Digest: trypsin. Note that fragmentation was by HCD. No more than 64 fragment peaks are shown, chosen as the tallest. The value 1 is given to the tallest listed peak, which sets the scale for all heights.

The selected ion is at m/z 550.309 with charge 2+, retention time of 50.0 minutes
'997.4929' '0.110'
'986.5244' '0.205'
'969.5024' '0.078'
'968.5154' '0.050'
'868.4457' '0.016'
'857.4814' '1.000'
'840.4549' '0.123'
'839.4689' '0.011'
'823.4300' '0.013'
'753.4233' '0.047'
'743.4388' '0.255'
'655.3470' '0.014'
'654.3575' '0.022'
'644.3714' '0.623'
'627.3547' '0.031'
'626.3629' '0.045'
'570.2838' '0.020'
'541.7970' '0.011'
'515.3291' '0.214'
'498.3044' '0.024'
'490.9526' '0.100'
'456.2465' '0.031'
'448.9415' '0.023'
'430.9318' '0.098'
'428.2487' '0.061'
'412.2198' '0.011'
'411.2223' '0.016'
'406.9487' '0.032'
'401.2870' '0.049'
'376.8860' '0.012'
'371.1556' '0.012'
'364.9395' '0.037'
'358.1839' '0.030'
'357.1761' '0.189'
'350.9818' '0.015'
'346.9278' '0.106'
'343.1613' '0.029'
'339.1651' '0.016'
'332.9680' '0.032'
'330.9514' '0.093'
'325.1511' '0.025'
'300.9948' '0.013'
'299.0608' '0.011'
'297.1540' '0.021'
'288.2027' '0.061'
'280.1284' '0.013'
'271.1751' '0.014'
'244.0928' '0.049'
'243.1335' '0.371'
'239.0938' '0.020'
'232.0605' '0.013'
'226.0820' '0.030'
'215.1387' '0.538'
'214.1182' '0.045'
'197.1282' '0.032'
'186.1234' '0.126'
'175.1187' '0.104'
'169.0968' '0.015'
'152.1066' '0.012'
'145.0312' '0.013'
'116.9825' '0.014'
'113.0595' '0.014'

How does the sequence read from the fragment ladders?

The 2+ precursor ion, m/z 550.309, has neutral mass 1098.603 Da.

y series | from C-terminus | start H2O + H+ (19.018):
y1 175.1187: +156.1009 = R
y2 288.2027: +113.0840 = L/I
y3 401.2870: +113.0843 = L/I
y4 515.3291: +114.0421 = N
y5 644.3714: +129.0423 = E
y6 743.4388: +99.0674 = V
y7 857.4814: +114.0426 = N
y8 986.5244: +129.0430 = E
Final y -> MH+: 113.09 = L/I

b ions in order from the N-terminus, measured from a proton (1.007):
b2 243.1335: +242.1262 = a gap that may be E + L/I, or K + N (this step gives no order)
b3 357.1761: +114.0426 = N
b4 456.2465: +99.0704 = V

The spectrum is assigned to LENVENLLR, calculated mass 1098.603 Da. The masses do not tell L from I, so that choice is not read from the ladders.

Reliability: 0.99
Identified fragments:
857.4814	y7
644.3714	y5
215.1387	a2
243.1335	b2
743.4388	y6
515.3291	y4
986.5244	y8
357.1761	b3
186.1234	int. NV-CO
840.4549	y7-NH3
175.1187	y1
969.5024	y8-NH3
288.2027	y2
428.2487	a4
968.5154	y8-H2O
401.2870	y3
244.0928	int. EN
214.1182	int. NV
626.3629	y5-H2O
456.2465	b4
226.0820	int. EN-H2O
343.1613	int. ENV
325.1511	int. ENV-H2O
498.3044	y4-NH3
339.1651	b3-H2O
271.1751	y2-NH3
541.7970	p-NH3++
839.4689	y7-H2O